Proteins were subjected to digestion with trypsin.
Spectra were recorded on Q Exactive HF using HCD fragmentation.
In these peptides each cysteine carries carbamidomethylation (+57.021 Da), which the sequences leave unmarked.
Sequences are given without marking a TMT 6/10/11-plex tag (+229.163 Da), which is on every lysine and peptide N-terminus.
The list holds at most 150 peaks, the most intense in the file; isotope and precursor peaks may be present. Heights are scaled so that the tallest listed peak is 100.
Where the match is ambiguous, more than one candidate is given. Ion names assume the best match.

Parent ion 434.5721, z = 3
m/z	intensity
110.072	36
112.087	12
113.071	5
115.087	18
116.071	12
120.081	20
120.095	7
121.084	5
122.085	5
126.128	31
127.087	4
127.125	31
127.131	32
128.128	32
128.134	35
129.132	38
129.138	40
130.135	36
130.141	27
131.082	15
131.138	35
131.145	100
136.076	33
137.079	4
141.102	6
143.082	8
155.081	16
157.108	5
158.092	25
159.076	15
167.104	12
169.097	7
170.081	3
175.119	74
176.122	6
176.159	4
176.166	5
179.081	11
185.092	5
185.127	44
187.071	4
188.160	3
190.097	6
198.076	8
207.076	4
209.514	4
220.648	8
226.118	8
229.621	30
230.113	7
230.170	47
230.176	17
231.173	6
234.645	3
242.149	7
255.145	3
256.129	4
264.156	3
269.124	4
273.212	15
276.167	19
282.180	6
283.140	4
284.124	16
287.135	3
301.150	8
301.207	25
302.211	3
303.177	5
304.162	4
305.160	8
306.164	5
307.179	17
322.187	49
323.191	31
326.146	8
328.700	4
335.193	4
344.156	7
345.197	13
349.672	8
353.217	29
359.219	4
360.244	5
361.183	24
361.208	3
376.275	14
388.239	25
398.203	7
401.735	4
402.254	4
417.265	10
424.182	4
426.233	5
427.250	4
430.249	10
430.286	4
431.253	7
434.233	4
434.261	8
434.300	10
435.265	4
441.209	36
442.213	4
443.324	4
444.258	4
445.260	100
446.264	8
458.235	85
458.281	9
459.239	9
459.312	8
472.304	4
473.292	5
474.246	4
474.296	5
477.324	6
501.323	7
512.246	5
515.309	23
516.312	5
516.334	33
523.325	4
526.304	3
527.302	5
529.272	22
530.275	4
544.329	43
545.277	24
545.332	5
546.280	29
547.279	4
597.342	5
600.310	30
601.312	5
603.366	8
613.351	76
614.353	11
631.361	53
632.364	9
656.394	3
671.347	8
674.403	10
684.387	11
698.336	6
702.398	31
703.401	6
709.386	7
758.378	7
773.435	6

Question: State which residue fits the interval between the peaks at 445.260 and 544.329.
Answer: Gap 99.069: valine (V), residue mass 99.068.

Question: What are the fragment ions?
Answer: y1 = 175.119; y2 = 304.162; y3 = 361.183; y4 = 458.235; y4^2+ = 229.621; y5 = 529.272; y6 = 600.310; y7 = 671.347; y8 = 758.378; b1 = 301.207; b2 = 388.239; b3 = 445.260; b4 = 544.329; b5 = 631.361; b6 = 702.398; b7 = 773.435; y1-H2O = 157.108; y1-NH3 = 158.092; y2-NH3 = 287.135; y3-NH3 = 344.156; y4-NH3 = 441.209; y5-NH3 = 512.246; b3-H2O = 427.250; b5-H2O = 613.351; b6-H2O = 684.387; a1 = 273.212; a2 = 360.244; a3 = 417.265; a4 = 516.334; a5 = 603.366; a6 = 674.403; internal-AA-CO = 115.087; internal-PG-CO = 127.087; internal-SA-CO = 131.082; internal-AP-CO = 141.102; internal-AA = 143.082; internal-PG = 155.081; internal-SA = 159.076; internal-AP = 169.097; internal-GE = 187.071; internal-APG = 226.118; internal-SAA = 230.113; internal-PGE = 284.124; internal-SAAA = 301.150; imm. R-NH3 = 112.087; cleaved tag = 230.170; reporter = 126.128; reporter = 127.125; reporter = 127.131; reporter = 128.128; reporter = 128.134; reporter = 129.132; reporter = 129.138; reporter = 130.135; reporter = 130.141; reporter = 131.138; reporter = 131.145; y1 iso1 = 176.122; cleaved tag iso1 = 231.173; b1 iso1 = 302.211; y4-NH3 iso1 = 442.213; b3 iso1 = 446.264; y4 iso1 = 459.239; y5 iso1 = 530.275; b4 iso1 = 545.332; y6 iso1 = 601.312; b5-H2O iso1 = 614.353; b5 iso1 = 632.364; b6 iso1 = 703.401

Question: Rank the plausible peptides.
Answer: ASGVSAAAPGER
Probability correct: 0.99
Next best: none close

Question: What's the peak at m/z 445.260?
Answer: Peak at m/z 445.260, assigned b3: the first 3 residues (ASG), charge 1+.

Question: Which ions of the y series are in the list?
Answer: y1, y2, y3, y4, y5, y6, y7 and y8.

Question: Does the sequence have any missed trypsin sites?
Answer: Missed cleavages: none.

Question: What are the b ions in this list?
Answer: b1, b2, b3, b4, b5, b6 and b7.